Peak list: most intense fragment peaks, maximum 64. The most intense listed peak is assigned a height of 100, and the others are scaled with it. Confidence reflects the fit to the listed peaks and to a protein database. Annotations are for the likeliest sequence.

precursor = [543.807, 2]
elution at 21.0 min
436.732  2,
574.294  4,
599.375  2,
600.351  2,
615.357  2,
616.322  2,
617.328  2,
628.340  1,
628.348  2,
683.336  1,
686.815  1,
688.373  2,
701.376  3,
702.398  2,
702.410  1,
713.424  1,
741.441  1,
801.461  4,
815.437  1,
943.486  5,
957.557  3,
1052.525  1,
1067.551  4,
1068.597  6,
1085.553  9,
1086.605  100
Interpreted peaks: {"y6": 615.357, "y8 +VS": 801.461, "y9 +R": 957.557, "b6": 628.340, "precursor": 1086.605}
Putative peptide: ERVSGVLNGR
Match probability: 90%
Species: Chryseobacterium nematophagum
Residues the ladder does not order: V3-S4, G5-V6, L7-R10

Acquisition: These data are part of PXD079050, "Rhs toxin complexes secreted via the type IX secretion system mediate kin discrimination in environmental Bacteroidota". The biological material was derived from Chryseobacterium nematophagum. The sample: material: culture supernatant (secreted proteins); time: overnight culture; extract: TCA precipitation. The proteins had been digested by trypsin. The peptides were measured on timsTOF HT.